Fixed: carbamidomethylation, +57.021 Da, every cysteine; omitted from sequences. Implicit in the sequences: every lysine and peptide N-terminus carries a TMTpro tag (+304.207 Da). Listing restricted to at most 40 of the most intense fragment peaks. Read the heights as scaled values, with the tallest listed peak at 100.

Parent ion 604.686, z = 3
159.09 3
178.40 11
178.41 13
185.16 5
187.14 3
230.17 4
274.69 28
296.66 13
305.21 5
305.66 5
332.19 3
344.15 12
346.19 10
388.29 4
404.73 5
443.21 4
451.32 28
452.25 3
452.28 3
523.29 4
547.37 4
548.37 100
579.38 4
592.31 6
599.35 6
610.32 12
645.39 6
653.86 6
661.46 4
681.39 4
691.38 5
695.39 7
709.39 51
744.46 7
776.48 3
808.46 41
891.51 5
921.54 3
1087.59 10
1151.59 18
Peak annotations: 451.32 = y1, 548.37 = y2, 274.69 = y2^2+, 661.46 = y3, 776.48 = y4, 891.51 = y5, 645.39 = y9^2+, 452.25 = b1, 523.29 = b2, 610.32 = b3, 709.39 = b4, 808.46 = b5, 921.54 = b6, 1151.59 = b8, 592.31 = b3-H2O, 691.38 = b4-H2O, 744.46 = b5-CH4SO, 1087.59 = b8-CH4SO, 681.39 = a4, 344.15 = IDD internal, 443.21 = VIDD internal, 305.21 = tag ion
Best hit: M(ox)ASVVIDDLPK [0.99]
Monoisotopic mass: 1811.0360 Da
Share of listed intensity explained: 76%
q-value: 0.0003
Taxon: Homo sapiens
Order taken from the database: none

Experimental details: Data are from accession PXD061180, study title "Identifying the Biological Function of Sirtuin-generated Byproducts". The material is from Homo sapiens. Sample details: strain: HCT116; material: cell lysate; extract: soluble fraction after 48-58 °C heat gradient; multiplexed treatments: water control, O-acetyl-ADP-ribose, ADP-ribose, nicotinamide, NAD, AMP (1 mM each). Proteolysis was carried out with trypsin. Acquired on Orbitrap Fusion Lumos with HCD.